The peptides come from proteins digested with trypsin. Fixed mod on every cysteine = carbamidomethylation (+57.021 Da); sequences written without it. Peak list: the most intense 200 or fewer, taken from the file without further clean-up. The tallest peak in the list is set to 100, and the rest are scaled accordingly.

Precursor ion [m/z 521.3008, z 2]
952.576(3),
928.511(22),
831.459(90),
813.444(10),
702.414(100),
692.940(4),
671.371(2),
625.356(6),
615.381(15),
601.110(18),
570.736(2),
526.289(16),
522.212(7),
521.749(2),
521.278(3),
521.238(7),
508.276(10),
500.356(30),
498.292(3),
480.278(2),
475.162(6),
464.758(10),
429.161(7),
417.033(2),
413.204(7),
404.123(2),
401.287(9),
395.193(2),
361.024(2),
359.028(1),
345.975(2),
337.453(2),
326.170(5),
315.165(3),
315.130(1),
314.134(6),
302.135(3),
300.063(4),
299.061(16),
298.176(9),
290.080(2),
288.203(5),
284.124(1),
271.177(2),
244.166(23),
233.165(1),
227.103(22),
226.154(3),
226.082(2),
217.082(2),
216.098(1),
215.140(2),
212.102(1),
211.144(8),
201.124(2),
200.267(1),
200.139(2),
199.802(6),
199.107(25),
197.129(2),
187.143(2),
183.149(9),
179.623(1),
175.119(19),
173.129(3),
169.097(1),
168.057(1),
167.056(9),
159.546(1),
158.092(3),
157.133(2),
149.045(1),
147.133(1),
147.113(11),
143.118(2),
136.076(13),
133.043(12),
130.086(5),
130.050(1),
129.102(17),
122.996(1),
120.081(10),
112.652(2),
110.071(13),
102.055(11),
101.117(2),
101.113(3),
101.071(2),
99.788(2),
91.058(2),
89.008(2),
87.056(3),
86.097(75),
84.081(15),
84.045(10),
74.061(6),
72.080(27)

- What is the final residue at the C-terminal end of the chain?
  R, arginine.

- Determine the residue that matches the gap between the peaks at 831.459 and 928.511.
  With a residue mass of 97.053, proline (P) matches the gap of 97.052.

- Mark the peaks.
  175.119 y1; 288.203 y2; 401.287 y3; 500.356 y4; 615.381 y5; 702.414 y6; 831.459 y7; 928.511 y8; 464.758 y8 2+; 211.144 b2; 158.092 y1-NH3; 271.177 y2-NH3; 813.444 y7-H2O; 183.149 a2; 199.107 int(PE-CO); 217.082 int(ES); 227.103 int(PE); 284.124 int(SDV-H2O); 302.135 int(SDV); 314.134 int(PES); 429.161 int(PESD); 72.080 imm V; 84.045 imm E-H2O; 86.097 imm L/I; 102.055 imm E

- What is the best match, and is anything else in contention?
  LPESDVIIR
ID confidence: almost certain